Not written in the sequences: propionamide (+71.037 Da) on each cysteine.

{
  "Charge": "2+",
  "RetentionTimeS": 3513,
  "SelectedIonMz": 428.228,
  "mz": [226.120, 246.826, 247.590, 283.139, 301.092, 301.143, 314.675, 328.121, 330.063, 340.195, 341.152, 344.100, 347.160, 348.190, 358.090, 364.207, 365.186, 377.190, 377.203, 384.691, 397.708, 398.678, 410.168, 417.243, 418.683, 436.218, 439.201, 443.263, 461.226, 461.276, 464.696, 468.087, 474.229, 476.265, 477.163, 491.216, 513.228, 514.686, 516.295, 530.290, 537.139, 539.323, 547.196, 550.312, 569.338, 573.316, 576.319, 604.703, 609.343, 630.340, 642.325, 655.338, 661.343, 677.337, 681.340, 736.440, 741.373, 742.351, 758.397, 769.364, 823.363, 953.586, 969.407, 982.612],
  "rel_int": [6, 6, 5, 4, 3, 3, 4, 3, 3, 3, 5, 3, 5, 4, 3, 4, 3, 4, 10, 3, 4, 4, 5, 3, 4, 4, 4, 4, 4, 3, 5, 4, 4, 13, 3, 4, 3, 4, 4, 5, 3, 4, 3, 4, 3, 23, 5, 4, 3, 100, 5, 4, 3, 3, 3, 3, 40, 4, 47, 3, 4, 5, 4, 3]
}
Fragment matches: 476.27 -> y4+, 573.32 -> y5+, 630.34 -> y6+, 758.40 -> y7+, 226.12 -> b2+, 283.14 -> b3+, 681.34 -> b7+, 741.37 -> y7-NH3+
Sequence: PQGPVAMR
Probability correct: 99%
Modifications: none
Theoretical neutral mass: 854.4433 Da
Explained intensity: 52%
Cleavages seen: 5 of 7
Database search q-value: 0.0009
Protein's organism: Homo sapiens
Neutral mass: 854.441 Da

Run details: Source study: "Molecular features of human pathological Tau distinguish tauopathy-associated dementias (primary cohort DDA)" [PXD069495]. Sample species: Homo sapiens. Sample conditions: material: cerebral cortex; clinical group: Alzheimer disease; extract: sarkosyl-insoluble fraction. Proteins were proteolysed with trypsin. The mass spectrometer was timsTOF Pro.